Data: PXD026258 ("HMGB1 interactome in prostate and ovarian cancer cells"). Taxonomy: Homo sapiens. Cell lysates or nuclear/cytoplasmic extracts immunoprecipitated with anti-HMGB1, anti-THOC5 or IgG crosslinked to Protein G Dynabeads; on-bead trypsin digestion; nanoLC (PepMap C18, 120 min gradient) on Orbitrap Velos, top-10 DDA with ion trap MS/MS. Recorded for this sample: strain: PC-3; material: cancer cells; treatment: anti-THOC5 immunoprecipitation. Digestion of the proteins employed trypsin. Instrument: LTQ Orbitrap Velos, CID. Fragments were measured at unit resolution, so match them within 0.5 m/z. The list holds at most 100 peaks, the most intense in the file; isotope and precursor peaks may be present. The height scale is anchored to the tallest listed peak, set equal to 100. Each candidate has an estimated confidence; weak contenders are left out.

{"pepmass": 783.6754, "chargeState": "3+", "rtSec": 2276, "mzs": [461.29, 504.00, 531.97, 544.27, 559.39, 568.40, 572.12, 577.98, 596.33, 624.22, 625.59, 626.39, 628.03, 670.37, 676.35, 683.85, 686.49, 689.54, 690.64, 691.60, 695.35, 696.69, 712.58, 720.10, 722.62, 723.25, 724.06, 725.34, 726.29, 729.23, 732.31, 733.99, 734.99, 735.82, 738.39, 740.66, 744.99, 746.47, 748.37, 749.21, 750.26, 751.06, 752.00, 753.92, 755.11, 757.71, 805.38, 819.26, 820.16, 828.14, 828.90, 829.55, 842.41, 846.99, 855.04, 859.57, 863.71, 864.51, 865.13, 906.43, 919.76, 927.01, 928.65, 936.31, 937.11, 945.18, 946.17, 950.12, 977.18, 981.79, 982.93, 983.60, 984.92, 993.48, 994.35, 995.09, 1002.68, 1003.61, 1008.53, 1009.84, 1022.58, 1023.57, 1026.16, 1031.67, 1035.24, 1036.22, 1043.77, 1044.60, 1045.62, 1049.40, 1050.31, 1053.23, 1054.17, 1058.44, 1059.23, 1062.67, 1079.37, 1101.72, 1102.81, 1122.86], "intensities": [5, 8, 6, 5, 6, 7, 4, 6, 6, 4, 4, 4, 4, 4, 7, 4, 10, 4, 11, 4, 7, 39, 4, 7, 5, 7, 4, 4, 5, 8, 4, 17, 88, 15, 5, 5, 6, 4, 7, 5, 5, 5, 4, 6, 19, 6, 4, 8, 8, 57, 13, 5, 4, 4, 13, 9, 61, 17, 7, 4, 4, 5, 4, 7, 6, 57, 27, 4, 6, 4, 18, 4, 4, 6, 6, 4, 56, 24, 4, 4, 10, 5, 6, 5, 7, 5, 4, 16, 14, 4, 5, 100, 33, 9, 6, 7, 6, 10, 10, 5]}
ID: FPTDYASTSEDEFGSNRNSPK [almost certain]
Molecular formula: C100H145N27O39; Mass error: -6.3 ppm; Share of listed intensity explained: 42%; Bonds covered: 9 of 20; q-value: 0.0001; Protein match: Centrosomal protein of 170 kDa (CEP170, Q5SW79); Taxon: Homo sapiens; Residues the ladder does not order: S7-T8, E10-F13, G14-K21
Assigned peaks:
b4+: 461.29
b5+: 624.22
y12++: 690.64
b6+: 695.35
y13++: 733.99
y20+++: 734.99
y15++: 828.14
y8+: 859.57
y16++: 863.71
y17++: 945.18
y18++: 1002.68
y19++: 1053.23
y20++: 1101.72